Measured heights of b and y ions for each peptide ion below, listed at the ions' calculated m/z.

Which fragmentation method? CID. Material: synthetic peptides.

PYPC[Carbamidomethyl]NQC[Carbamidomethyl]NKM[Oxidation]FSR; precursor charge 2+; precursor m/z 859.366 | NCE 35
(409.219 m/z, 2) y3 / (556.255 m/z, 4) y4 / (600.766 m/z, 2) y9++ / (680.781 m/z, 2) y10++ /
(684.350 m/z, 3) y5 / (729.308 m/z, 100) y11++ / (798.393 m/z, 3) y6 / (810.839 m/z, 7) y12++ /
(958.423 m/z, 2) y7 / (1086.482 m/z, 2) y8 / (1200.525 m/z, 2) y9 / (1360.556 m/z, 1) y10 /
(1457.608 m/z, 3) y11

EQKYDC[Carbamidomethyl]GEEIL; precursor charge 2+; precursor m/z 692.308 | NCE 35
(245.186 m/z, 9) y2 / (258.108 m/z, 2) b2 / (374.229 m/z, 4) y3 / (386.203 m/z, 2) b3 /
(549.267 m/z, 4) b4 / (560.293 m/z, 11) y5 / (563.758 m/z, 2) y9++ / (570.219 m/z, 40) b9++ /
(626.761 m/z, 100) b10++ / (627.787 m/z, 40) y10++ / (664.294 m/z, 17) b5 / (720.323 m/z, 13) y6 /
(824.324 m/z, 6) b6 / (835.350 m/z, 11) y7 / (998.414 m/z, 9) y8 / (1010.388 m/z, 9) b8 /
(1126.509 m/z, 11) y9 / (1139.431 m/z, 19) b9

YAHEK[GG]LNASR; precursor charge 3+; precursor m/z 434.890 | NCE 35
(175.119 m/z, 5) y1 / (224.119 m/z, 3) y4++ / (235.108 m/z, 11) b2 / (262.151 m/z, 25) y2 /
(280.661 m/z, 4) y5++ / (333.188 m/z, 60) y3 / (372.167 m/z, 52) b3 / (401.730 m/z, 13) y6++ /
(428.719 m/z, 60) b6++ / (447.231 m/z, 100) y4 / (466.251 m/z, 4) y7++ / (485.741 m/z, 22) b7++ /
(501.209 m/z, 12) b4 / (521.259 m/z, 13) b8++ / (534.781 m/z, 62) y8++ / (560.315 m/z, 25) y5 /
(564.775 m/z, 2) b9++ / (570.299 m/z, 26) y9++ / (743.347 m/z, 8) b5 / (856.431 m/z, 5) b6

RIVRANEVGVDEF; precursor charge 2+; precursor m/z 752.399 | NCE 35
(420.246 m/z, 5) b7++ / (469.780 m/z, 2) b8++ / (498.291 m/z, 2) b9++ / (525.362 m/z, 2) b4 /
(547.825 m/z, 5) b10++ / (605.339 m/z, 100) b11++ / (665.314 m/z, 1) y6 / (669.860 m/z, 8) b12++ /
(710.442 m/z, 1) b6 / (839.485 m/z, 1) b7 / (979.437 m/z, 1) y9 / (1347.690 m/z, 1) y12

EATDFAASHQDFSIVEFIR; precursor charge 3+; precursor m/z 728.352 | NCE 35
(288.203 m/z, 5) y2 / (302.135 m/z, 1) b3 / (332.195 m/z, 3) y5++ / (388.737 m/z, 10) y6++ /
(417.162 m/z, 3) b4 / (432.253 m/z, 3) y7++ / (435.271 m/z, 21) y3 / (465.701 m/z, 2) b9++ /
(505.787 m/z, 3) y8++ / (529.731 m/z, 2) b10++ / (563.301 m/z, 8) y9++ / (564.314 m/z, 50) y4 /
(587.244 m/z, 7) b11++ / (627.330 m/z, 27) y10++ / (635.267 m/z, 4) b6 / (660.778 m/z, 12) b12++ /
(663.382 m/z, 100) y5 / (695.859 m/z, 40) y11++ / (704.294 m/z, 22) b13++ / (706.304 m/z, 20) b7 /
(739.375 m/z, 19) y12++ / (760.836 m/z, 11) b14++ / (774.894 m/z, 40) y13++ / (776.466 m/z, 30) y6 /
(793.336 m/z, 9) b8 / (810.370 m/z, 51) b15++ / (863.499 m/z, 40) y7 / (874.892 m/z, 10) b16++ /
(883.947 m/z, 13) y15++ / (930.395 m/z, 4) b9 / (941.460 m/z, 11) y16++ / (948.426 m/z, 7) b17++ /
(991.984 m/z, 28) y17++ / (1004.968 m/z, 8) b18++ / (1010.567 m/z, 7) y8 / (1027.503 m/z, 3) y18++ /
(1125.594 m/z, 4) y9 / (1173.481 m/z, 1) b11 / (1253.652 m/z, 5) y10 / (1390.711 m/z, 4) y11

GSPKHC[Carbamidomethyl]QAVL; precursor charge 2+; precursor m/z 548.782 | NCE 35
(231.170 m/z, 3) y2 / (398.182 m/z, 3) b7++ / (428.229 m/z, 1) y7++ / (430.266 m/z, 1) y4 /
(433.701 m/z, 15) b8++ / (476.755 m/z, 31) y8++ / (483.235 m/z, 100) b9++ / (590.297 m/z, 2) y5 /
(667.298 m/z, 2) b6 / (727.356 m/z, 4) y6 / (795.357 m/z, 4) b7 / (855.451 m/z, 1) y7 /
(866.394 m/z, 4) b8 / (952.503 m/z, 1) y8

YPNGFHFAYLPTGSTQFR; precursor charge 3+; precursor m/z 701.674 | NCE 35
(261.123 m/z, 1) b2 / (276.150 m/z, 1) y4++ / (322.187 m/z, 2) y2 / (358.661 m/z, 2) b6++ /
(375.166 m/z, 2) b3 / (398.701 m/z, 3) y7++ / (432.188 m/z, 2) b4 / (447.227 m/z, 100) y8++ /
(450.246 m/z, 4) y3 / (467.714 m/z, 5) b8++ / (503.769 m/z, 11) y9++ / (549.246 m/z, 27) b9++ /
(551.294 m/z, 3) y4 / (579.256 m/z, 5) b5 / (585.301 m/z, 4) y10++ / (605.788 m/z, 98) b10++ /
(620.820 m/z, 3) y11++ / (638.326 m/z, 7) y5 / (654.314 m/z, 8) b11++ / (694.354 m/z, 1) y12++ /
(695.347 m/z, 28) y6 / (716.315 m/z, 5) b6 / (733.349 m/z, 8) b13++ / (762.883 m/z, 2) y13++ /
(776.865 m/z, 3) b14++ / (796.395 m/z, 19) y7 / (827.388 m/z, 3) b15++ / (836.418 m/z, 4) y14++ /
(863.383 m/z, 3) b7 / (864.928 m/z, 4) y15++ / (891.418 m/z, 5) b16++ / (893.448 m/z, 100) y8 /
(921.950 m/z, 1) y16++ / (934.421 m/z, 7) b8 / (964.952 m/z, 5) b17++ / (970.476 m/z, 2) y17++ /
(1006.532 m/z, 4) y9 / (1097.484 m/z, 14) b9 / (1169.595 m/z, 2) y10 / (1210.568 m/z, 66) b10 /
(1240.632 m/z, 2) y11

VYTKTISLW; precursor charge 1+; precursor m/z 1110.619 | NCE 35
(364.187 m/z, 9) b3 / (405.213 m/z, 1) y3 / (492.282 m/z, 8) b4 / (518.297 m/z, 2) y4 /
(593.329 m/z, 22) b5 / (619.345 m/z, 2) y5 / (706.413 m/z, 46) b6 / (747.440 m/z, 9) y6 /
(793.445 m/z, 29) b7 / (848.488 m/z, 12) y7 / (906.529 m/z, 100) b8 / (1011.551 m/z, 1) y8

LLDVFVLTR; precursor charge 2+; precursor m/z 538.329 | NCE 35
(175.119 m/z, 5) y1 / (227.175 m/z, 29) b2 / (276.167 m/z, 27) y2 / (342.202 m/z, 28) b3 /
(389.251 m/z, 28) y3 / (425.245 m/z, 2) y7++ / (441.271 m/z, 36) b4 / (481.787 m/z, 3) y8++ /
(488.319 m/z, 34) y4 / (588.339 m/z, 20) b5 / (635.388 m/z, 79) y5 / (687.408 m/z, 22) b6 /
(734.456 m/z, 18) y6 / (800.492 m/z, 18) b7 / (849.483 m/z, 100) y7 / (901.539 m/z, 6) b8 /
(962.567 m/z, 4) y8

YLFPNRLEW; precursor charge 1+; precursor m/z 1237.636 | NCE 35
(447.224 m/z, 2) y3 / (603.325 m/z, 4) y4 / (717.368 m/z, 3) y5 / (791.420 m/z, 26) b6 /
(814.421 m/z, 18) y6 / (904.504 m/z, 13) b7 / (961.489 m/z, 10) y7 / (1033.547 m/z, 100) b8 /
(1074.573 m/z, 3) y8

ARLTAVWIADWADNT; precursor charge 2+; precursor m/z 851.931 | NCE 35
(341.230 m/z, 1) b3 / (349.135 m/z, 3) y3 / (420.173 m/z, 5) y4 / (442.277 m/z, 5) b4 /
(513.314 m/z, 13) b5 / (606.252 m/z, 13) y5 / (612.383 m/z, 81) b6 / (642.348 m/z, 6) b11++ /
(677.867 m/z, 7) b12++ / (721.279 m/z, 14) y6 / (735.380 m/z, 18) b13++ / (792.316 m/z, 56) y7 /
(798.462 m/z, 52) b7 / (816.412 m/z, 2) y14++ / (905.400 m/z, 23) y8 / (911.546 m/z, 100) b8 /
(982.583 m/z, 60) b9 / (1091.479 m/z, 55) y9 / (1097.610 m/z, 43) b10 / (1190.548 m/z, 7) y10 /
(1261.585 m/z, 3) y11 / (1283.690 m/z, 35) b11 / (1354.727 m/z, 29) b12 / (1469.754 m/z, 15) b13 /
(1475.717 m/z, 2) y13

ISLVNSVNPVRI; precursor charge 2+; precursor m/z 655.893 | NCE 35
(288.203 m/z, 12) y2 / (314.207 m/z, 4) b3 / (387.271 m/z, 2) y3 / (413.276 m/z, 8) b4 /
(449.759 m/z, 1) y8++ / (484.324 m/z, 57) y4 / (499.293 m/z, 3) y9++ / (527.319 m/z, 7) b5 /
(555.835 m/z, 12) y10++ / (590.346 m/z, 100) b11++ / (598.367 m/z, 51) y5 / (599.351 m/z, 18) y11++ /
(614.351 m/z, 3) b6 / (697.436 m/z, 17) y6 / (713.419 m/z, 9) b7 / (784.468 m/z, 21) y7 /
(827.462 m/z, 20) b8 / (898.510 m/z, 50) y8 / (924.515 m/z, 2) b9 / (997.579 m/z, 14) y9 /
(1023.583 m/z, 7) b10 / (1110.663 m/z, 4) y10 / (1197.695 m/z, 2) y11

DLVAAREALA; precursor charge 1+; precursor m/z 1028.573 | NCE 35
(470.261 m/z, 1) b5 / (559.320 m/z, 2) y5 / (626.362 m/z, 6) b6 / (630.357 m/z, 2) y6 /
(701.394 m/z, 2) y7 / (755.405 m/z, 5) b7 / (800.462 m/z, 2) y8 / (826.442 m/z, 5) b8 /
(913.547 m/z, 100) y9 / (939.526 m/z, 29) b9

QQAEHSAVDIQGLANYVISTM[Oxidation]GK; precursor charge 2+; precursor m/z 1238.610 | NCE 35
(452.217 m/z, 6) y4 / (457.204 m/z, 6) b4 / (539.249 m/z, 26) y5 / (594.263 m/z, 6) b5 /
(604.289 m/z, 10) b11++ / (632.799 m/z, 3) b12++ / (652.333 m/z, 26) y6 / (681.295 m/z, 6) b6 /
(689.341 m/z, 10) b13++ / (699.358 m/z, 3) y13++ / (751.402 m/z, 16) y7 / (752.332 m/z, 10) b7 /
(755.900 m/z, 6) y14++ / (781.882 m/z, 13) b15++ / (813.414 m/z, 6) y15++ / (851.401 m/z, 16) b8 /
(863.413 m/z, 6) b16++ / (898.467 m/z, 10) y17++ / (912.947 m/z, 13) b17++ / (914.465 m/z, 26) y8 /
(941.983 m/z, 6) y18++ / (966.428 m/z, 23) b9 / (969.489 m/z, 13) b18++ / (1010.512 m/z, 32) y19++ /
(1013.005 m/z, 6) b19++ / (1028.508 m/z, 32) y9 / (1063.529 m/z, 19) b20++ / (1075.033 m/z, 10) y20++ /
(1079.512 m/z, 26) b10 / (1099.545 m/z, 55) y10 / (1110.552 m/z, 39) y21++ / (1137.047 m/z, 13) b21++ /
(1165.558 m/z, 32) b22++ / (1174.581 m/z, 61) y22++ / (1207.570 m/z, 84) b11 / (1212.629 m/z, 68) y11 /
(1264.592 m/z, 10) b12 / (1269.651 m/z, 42) y12 / (1377.676 m/z, 13) b13 / (1397.709 m/z, 39) y13 /
(1448.713 m/z, 10) b14 / (1510.793 m/z, 100) y14 / (1562.756 m/z, 10) b15 / (1625.820 m/z, 45) y15 /
(1724.889 m/z, 19) y16 / (1725.819 m/z, 16) b16 / (1795.926 m/z, 13) y17 / (1824.887 m/z, 6) b17 /
(1882.958 m/z, 19) y18 / (1937.972 m/z, 3) b18